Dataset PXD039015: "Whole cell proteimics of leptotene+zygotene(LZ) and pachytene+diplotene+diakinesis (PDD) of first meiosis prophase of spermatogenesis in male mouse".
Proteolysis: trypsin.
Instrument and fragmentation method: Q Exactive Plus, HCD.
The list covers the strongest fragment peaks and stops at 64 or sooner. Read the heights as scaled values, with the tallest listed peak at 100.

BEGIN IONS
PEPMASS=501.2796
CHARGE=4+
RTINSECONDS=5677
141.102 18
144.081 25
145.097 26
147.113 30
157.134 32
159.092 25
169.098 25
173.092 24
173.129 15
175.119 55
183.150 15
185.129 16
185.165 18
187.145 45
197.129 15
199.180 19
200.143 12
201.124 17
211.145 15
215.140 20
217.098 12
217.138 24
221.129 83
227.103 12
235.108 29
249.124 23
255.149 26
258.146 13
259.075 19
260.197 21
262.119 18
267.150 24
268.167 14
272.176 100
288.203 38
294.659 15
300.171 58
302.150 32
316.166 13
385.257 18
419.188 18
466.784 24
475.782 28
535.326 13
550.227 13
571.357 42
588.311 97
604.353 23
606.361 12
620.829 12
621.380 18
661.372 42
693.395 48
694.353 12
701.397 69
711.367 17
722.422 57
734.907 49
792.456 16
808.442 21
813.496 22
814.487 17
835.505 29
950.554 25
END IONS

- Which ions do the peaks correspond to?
  a2 (145.097), b2 (173.092), y1 (175.119), internal SAV (258.146), b3-H2O (268.167), y8++ (475.782), y5 (571.357), y11++ (604.353), y12++ (661.372), y13++ (734.907), y14++ (808.442), y7 (813.496), y8 (950.554)

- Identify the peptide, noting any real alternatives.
  ATLTFFNSAVHNKPSLVR
Certainty: 99%
Probable co-eluting peptide: QKIDPEVSAFLQK, charge 3, m/z 501.61; its peaks: y1 (147.113), y4 (535.326), y5 (606.361), y6 (693.395), b6 (711.367)